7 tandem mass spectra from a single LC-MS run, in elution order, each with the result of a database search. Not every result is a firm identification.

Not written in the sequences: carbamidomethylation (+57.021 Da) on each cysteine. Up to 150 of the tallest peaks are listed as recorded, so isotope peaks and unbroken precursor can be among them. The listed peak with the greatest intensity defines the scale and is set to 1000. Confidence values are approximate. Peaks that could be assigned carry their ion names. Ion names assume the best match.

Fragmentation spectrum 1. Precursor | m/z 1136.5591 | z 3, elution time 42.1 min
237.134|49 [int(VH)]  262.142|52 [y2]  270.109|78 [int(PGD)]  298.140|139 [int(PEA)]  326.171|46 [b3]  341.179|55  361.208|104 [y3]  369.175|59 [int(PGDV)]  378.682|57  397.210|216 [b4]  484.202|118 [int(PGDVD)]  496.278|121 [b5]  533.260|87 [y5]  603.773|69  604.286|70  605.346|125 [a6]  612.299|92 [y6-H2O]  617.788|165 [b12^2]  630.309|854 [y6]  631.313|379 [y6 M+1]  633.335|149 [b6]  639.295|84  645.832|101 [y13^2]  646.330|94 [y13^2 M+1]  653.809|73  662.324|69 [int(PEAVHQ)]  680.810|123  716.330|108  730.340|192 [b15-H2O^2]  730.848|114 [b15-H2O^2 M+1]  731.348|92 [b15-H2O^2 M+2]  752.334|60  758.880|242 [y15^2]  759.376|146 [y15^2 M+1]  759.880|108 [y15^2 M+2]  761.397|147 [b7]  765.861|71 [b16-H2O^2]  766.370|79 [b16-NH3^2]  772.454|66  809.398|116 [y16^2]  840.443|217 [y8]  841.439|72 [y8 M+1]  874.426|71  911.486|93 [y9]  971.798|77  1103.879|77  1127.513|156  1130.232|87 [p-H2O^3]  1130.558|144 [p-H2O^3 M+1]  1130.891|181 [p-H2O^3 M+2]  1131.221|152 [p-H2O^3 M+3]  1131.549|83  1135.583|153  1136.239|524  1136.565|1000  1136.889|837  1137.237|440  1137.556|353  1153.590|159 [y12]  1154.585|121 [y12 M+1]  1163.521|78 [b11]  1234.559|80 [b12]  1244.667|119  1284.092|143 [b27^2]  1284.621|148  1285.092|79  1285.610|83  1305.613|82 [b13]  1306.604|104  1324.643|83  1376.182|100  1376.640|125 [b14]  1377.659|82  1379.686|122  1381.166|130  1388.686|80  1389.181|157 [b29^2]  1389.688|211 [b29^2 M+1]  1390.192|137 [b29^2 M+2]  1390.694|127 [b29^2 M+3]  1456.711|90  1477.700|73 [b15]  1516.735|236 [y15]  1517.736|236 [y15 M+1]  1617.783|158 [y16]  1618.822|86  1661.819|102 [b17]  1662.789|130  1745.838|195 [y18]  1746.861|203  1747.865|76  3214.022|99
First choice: VPEAVHQGTDEAAATAIGATPEHGANAPLPGDVDK with an M+1 precursor (99%)
Explained intensity: 55%

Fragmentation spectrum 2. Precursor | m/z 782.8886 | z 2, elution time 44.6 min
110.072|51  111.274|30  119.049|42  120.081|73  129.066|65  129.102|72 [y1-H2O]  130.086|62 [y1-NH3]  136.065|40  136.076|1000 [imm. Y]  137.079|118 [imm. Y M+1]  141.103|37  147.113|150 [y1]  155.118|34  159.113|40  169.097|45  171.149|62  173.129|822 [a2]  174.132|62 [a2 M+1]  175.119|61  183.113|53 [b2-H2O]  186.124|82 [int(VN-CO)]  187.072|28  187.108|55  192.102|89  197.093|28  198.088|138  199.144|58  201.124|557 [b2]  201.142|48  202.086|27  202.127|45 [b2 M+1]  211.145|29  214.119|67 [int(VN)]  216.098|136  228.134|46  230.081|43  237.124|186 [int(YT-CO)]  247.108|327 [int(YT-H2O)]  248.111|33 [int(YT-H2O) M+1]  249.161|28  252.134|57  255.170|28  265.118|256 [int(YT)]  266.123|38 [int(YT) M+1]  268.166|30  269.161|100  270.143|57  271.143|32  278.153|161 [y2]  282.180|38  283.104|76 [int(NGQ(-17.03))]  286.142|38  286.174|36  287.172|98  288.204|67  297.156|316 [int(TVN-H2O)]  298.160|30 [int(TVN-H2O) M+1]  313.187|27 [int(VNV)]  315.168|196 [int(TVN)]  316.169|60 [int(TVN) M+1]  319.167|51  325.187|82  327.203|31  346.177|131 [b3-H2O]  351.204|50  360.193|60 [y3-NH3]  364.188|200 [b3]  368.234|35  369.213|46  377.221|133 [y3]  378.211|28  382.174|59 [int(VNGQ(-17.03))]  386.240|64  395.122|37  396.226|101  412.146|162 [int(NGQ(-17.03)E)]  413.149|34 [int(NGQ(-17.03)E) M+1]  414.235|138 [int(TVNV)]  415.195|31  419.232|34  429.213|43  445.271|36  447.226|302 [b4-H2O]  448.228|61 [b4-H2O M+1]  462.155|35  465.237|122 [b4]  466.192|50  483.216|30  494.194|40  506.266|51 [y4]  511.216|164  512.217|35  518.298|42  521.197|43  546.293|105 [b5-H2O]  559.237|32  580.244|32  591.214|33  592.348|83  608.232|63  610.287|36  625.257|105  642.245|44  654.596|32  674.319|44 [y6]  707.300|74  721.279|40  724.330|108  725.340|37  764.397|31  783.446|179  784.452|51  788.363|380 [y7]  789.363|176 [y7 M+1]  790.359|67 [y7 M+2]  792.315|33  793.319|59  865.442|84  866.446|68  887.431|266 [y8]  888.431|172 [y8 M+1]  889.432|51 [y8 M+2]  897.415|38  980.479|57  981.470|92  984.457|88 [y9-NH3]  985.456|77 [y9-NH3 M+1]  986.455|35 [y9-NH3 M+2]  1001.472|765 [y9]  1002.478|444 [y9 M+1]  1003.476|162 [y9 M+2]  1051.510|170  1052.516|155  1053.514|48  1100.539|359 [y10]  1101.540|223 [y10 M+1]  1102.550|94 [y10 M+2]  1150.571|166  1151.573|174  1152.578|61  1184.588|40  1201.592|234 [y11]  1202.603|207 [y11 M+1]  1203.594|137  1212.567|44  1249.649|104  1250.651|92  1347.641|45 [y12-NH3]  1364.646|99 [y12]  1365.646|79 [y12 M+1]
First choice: SLYTVNVNGQ(-17.03)EVMK (70%)

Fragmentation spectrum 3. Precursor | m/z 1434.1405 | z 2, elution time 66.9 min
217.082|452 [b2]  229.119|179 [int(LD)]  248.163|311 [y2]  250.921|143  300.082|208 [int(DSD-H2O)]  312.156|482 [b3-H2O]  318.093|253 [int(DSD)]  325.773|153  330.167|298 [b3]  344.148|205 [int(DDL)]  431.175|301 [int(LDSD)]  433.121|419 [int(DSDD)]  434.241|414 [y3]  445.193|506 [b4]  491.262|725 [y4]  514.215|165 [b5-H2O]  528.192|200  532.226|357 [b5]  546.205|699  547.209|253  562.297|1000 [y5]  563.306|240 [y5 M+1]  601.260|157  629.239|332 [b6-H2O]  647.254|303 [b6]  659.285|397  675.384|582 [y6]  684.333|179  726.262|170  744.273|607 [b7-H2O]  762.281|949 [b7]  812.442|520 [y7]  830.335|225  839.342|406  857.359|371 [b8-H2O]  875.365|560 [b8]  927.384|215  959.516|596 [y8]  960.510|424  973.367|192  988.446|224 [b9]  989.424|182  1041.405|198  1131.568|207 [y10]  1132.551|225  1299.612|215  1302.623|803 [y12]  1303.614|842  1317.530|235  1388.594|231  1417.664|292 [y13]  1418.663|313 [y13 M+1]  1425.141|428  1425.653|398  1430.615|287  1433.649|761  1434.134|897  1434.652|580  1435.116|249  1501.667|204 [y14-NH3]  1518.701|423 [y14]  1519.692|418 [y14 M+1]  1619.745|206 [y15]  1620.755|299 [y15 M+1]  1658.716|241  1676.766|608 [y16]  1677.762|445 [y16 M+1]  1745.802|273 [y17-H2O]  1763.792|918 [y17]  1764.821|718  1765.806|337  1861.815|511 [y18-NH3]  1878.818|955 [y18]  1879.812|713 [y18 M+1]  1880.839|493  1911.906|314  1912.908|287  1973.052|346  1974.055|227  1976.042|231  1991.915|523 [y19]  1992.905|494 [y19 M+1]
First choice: DTLDSDDLLDSGTTDGNGDFHLAGWTK with an M+1 precursor (99%)
Explained intensity: 61%

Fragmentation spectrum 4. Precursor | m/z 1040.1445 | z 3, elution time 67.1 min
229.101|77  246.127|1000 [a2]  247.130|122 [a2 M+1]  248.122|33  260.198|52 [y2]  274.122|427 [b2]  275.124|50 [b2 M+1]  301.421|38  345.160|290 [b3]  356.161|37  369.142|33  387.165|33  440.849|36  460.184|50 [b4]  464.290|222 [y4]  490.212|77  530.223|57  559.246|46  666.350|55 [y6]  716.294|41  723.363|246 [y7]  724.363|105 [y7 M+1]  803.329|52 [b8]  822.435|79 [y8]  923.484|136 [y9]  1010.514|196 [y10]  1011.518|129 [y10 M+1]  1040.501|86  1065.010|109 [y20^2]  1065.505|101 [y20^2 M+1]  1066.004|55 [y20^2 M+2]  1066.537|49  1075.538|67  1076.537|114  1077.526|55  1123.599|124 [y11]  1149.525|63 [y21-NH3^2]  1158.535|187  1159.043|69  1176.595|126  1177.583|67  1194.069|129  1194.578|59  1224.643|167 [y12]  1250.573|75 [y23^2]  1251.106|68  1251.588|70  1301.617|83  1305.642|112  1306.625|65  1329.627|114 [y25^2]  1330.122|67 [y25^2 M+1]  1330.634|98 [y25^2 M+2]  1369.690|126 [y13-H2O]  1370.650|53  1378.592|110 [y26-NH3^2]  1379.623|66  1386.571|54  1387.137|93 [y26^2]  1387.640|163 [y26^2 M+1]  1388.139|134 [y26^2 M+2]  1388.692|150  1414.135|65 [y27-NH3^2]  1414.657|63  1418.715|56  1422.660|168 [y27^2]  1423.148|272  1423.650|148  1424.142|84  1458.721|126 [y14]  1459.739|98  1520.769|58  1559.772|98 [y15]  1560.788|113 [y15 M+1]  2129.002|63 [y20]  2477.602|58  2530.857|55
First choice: CLADGTNAWTDTDHTAYTLSTVGSDGFLK with an M+1 precursor (99%)
Explained intensity: 63%

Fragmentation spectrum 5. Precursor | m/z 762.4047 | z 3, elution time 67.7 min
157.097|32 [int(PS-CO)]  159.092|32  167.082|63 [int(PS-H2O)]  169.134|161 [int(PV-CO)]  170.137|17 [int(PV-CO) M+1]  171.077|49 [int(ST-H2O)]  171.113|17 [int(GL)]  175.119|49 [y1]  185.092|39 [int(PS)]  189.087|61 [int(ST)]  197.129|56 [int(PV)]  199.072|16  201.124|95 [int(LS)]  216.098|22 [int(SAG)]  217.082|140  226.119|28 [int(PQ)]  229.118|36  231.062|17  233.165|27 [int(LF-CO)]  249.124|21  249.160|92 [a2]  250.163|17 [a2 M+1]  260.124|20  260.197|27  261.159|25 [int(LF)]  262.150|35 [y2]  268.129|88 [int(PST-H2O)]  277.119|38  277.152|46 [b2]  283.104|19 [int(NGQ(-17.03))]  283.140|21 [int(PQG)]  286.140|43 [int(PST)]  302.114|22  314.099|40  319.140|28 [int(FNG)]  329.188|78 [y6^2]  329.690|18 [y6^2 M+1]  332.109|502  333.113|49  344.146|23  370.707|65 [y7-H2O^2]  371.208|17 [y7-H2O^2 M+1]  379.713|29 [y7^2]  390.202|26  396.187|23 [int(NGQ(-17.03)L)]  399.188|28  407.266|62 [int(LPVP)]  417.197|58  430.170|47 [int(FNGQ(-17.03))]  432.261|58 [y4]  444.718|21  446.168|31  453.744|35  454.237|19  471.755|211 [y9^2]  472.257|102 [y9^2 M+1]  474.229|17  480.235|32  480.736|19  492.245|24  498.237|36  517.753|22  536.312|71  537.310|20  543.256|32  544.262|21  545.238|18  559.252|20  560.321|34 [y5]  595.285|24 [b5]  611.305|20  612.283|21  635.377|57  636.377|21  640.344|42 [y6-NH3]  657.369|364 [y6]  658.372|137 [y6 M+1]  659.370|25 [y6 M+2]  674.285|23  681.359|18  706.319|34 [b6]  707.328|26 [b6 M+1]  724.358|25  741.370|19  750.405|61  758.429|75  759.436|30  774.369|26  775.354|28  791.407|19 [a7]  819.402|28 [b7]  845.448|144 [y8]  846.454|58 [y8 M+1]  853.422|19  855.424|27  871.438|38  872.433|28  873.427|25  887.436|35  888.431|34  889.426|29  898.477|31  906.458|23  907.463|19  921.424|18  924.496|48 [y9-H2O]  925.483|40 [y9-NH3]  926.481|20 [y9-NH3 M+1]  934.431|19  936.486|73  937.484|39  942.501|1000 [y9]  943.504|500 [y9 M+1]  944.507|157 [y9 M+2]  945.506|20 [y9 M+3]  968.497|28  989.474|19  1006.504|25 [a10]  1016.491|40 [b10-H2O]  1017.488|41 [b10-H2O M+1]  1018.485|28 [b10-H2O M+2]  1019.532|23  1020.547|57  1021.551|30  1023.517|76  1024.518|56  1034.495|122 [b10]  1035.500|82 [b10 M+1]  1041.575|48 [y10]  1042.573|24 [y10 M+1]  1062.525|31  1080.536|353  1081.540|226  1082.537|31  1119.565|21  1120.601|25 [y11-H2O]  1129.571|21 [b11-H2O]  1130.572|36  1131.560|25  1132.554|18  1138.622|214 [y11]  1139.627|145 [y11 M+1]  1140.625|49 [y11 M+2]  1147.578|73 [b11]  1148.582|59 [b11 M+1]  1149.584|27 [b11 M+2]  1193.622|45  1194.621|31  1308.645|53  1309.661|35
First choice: YLFNGQ(-17.03)LSAGLPVPSTPQGISR (55%) or YLFN(-17.03)GQLSAGLPVPSTPQGISR (15%)
The doubt is over which residue is modified.

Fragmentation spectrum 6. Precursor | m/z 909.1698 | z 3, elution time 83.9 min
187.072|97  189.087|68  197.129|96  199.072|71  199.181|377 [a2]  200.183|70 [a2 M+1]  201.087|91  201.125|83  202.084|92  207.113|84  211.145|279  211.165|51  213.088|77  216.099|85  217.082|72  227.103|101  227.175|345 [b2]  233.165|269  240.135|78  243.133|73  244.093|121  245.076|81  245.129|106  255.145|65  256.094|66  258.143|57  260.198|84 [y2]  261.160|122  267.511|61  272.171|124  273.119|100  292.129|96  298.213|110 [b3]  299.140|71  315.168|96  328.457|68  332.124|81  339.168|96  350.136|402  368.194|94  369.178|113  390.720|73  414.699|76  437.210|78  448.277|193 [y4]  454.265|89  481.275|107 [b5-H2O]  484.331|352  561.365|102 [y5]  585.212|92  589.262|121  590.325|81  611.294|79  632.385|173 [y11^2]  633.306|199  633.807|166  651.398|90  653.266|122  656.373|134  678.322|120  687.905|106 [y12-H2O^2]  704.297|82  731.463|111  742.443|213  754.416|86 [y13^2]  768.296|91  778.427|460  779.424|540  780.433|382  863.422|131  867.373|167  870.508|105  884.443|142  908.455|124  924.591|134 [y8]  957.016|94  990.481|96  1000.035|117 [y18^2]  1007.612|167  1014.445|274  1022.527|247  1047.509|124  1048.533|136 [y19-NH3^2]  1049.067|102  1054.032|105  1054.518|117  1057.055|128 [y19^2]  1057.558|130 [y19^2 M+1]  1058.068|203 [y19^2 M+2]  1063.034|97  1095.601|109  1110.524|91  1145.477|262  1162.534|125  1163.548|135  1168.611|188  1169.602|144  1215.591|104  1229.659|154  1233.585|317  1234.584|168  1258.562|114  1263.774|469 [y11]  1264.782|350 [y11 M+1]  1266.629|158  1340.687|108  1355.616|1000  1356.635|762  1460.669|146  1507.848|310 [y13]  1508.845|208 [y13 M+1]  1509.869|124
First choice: LLANSINSGSFIDEPELHLLISTLK with an M+1 precursor (90%)
Explained intensity: 22%

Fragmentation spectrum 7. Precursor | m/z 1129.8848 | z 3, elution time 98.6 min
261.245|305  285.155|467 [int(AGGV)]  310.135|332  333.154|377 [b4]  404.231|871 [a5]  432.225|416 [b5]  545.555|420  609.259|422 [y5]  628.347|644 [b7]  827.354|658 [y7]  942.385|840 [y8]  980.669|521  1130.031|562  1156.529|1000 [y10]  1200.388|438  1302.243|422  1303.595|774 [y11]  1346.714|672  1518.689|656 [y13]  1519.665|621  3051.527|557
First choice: FAGGVPVPVVMNLAEGATSASQFTIDFADMESK with an M+1 precursor (85%)
Explained intensity: 59%

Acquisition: Peptides were produced with trypsin as the protease. Peptide fragmentation: HCD.